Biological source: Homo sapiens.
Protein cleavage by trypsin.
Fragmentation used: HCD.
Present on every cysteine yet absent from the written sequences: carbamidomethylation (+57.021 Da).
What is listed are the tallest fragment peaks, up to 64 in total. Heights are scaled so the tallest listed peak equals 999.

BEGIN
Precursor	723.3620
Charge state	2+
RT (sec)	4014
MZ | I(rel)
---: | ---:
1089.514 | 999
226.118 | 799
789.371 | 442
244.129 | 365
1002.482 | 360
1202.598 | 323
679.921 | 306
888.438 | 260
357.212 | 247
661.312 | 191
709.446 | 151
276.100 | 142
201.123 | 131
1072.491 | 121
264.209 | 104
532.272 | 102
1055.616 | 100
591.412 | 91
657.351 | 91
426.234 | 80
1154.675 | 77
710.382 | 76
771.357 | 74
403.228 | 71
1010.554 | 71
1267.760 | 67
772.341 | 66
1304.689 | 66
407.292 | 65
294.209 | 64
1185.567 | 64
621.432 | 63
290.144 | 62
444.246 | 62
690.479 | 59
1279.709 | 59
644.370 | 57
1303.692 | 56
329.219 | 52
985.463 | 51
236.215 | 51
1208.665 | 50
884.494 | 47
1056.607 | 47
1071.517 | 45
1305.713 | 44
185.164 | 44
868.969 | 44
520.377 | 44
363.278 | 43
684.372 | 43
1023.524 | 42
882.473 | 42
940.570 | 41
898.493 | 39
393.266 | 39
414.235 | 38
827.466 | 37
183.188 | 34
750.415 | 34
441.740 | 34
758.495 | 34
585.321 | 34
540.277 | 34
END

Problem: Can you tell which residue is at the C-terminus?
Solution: R = arginine.

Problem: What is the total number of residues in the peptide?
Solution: Number of residues: 12.

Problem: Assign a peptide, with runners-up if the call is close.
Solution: [+43.0058]-TVLSNVQEELDR, 99%

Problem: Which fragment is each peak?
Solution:
| m/z | ion |
|---|---|
| 1089.514 | y9 |
| 226.118 | b2-H2O |
| 789.371 | y6 |
| 244.129 | b2 |
| 1002.482 | y8 |
| 1202.598 | y10 |
| 888.438 | y7 |
| 357.212 | b3 |
| 661.312 | y5 |
| 201.123 | int LS |
| 1072.491 | y9-NH3 |
| 532.272 | y4 |
| 657.351 | b6 |
| 426.234 | b4-H2O |
| 771.357 | y6-H2O |
| 403.228 | y3 |
| 772.341 | y6-NH3 |
| 1185.567 | y10-NH3 |
| 290.144 | y2 |
| 444.246 | b4 |
| 329.219 | a3 |
| 985.463 | y8-NH3 |
| 414.235 | int VLSN |
| 540.277 | b5-H2O |

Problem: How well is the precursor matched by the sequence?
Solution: The computed m/z is 723.3652; the error is therefore -4.4 ppm.